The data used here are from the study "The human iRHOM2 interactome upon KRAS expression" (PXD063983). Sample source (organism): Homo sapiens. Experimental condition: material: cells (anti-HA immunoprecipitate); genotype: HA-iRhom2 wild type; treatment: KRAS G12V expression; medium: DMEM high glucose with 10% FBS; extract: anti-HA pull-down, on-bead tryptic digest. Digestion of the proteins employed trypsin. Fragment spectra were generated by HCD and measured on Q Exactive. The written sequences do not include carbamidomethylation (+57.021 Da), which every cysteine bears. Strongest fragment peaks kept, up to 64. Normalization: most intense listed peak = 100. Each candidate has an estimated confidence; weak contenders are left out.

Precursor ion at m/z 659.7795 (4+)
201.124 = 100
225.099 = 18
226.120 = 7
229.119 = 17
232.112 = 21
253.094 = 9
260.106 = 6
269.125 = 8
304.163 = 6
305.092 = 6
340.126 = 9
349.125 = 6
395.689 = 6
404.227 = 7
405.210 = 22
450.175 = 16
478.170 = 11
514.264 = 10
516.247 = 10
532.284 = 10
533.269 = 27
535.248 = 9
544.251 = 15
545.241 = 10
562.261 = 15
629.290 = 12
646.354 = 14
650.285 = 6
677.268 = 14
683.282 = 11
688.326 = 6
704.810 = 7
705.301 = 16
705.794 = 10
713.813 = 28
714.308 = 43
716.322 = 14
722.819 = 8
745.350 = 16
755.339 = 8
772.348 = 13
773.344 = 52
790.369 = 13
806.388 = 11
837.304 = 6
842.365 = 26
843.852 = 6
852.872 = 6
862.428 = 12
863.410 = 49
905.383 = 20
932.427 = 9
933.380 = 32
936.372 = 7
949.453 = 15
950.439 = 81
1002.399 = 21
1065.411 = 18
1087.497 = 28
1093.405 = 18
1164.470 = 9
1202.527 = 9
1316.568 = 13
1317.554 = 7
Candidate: DLERDSGCCVQNDHSGCIQTQ[Deamidated]R (prob. 0.95); else DLERDSGCCVQNDHSGCIQ[Deamidated]TQR (prob. 0.05)
Positional isomers that this scan does not fully resolve.
Calculated mass: 2635.0809 Da; Intensity explained: 74%; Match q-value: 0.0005; Species: Homo sapiens; Measured neutral mass: 2635.089 Da
Ions assigned under the best match: a2 201.124 | int. HS 225.099 | b2 229.119 | int. CV-CO 232.112 | int. DH 253.094 | int. CV 260.106 | y2 304.163 | int. SGC 305.092 | int. DHS 340.126 | y3 405.210 | b4 514.264 | y4-NH3 516.247 | y4 533.269 | y9-H2O^2+ 535.248 | y9^2+ 544.251 | b5 629.290 | y5 646.354 | a6 688.326 | y12-H2O^2+ 713.813 | y12-NH3^2+ 714.308 | b6 716.322 | y12^2+ 722.819 | a7 745.350 | b7-H2O 755.339 | y13^2+ 772.348 | b7 773.344 | y6 806.388 | y14-NH3^2+ 843.852 | y7 863.410 | a8 905.383 | y8-H2O 932.427 | b8 933.380 | y8 950.439 | a9 1065.411 | y9 1087.497 | b9 1093.405 | y10 1202.527 | y11 1316.568